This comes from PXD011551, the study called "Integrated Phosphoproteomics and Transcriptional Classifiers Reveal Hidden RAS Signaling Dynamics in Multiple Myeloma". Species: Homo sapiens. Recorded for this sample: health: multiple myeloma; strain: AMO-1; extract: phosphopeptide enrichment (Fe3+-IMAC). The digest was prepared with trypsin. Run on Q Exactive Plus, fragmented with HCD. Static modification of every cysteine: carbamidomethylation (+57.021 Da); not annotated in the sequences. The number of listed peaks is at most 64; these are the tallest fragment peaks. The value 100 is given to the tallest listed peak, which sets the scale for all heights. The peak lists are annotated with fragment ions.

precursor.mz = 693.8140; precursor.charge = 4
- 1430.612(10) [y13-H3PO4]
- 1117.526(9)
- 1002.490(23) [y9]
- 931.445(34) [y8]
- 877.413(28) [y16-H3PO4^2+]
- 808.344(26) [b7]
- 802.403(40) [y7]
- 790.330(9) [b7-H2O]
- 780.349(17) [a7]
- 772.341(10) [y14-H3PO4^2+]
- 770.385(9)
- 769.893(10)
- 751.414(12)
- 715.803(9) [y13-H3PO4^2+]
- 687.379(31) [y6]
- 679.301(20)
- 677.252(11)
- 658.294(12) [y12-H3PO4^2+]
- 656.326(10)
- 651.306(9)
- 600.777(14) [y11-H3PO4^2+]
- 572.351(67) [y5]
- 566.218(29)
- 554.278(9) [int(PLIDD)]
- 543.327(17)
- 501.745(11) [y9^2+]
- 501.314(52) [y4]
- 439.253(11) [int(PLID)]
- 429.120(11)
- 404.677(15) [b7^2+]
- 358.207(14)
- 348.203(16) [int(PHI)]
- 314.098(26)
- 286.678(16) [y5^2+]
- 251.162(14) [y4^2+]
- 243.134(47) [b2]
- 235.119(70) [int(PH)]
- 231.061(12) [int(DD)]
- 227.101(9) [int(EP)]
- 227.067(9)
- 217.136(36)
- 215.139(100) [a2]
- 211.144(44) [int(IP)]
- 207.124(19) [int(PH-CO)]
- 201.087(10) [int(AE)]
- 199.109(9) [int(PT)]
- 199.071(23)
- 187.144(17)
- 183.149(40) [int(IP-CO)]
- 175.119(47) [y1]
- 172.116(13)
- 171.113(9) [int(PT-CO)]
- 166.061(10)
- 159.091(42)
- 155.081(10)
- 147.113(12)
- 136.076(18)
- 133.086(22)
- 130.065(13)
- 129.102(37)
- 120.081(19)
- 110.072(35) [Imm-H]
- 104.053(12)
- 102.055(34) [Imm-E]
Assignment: IEDSEPHIPLIDDT[Phospho]DAEDDAPTKR
Confidence in the match: high
PTMs: phosphorylation on T14; Formula: C113H179N30O49P; Theoretical neutral mass: 2771.2175 Da; Share of listed intensity explained: 67%; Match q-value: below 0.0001; Protein: Plasma membrane calcium-transporting ATPase 1 (ATP2B1, P20020); Taxon: Homo sapiens; Neutral mass: 2771.227 Da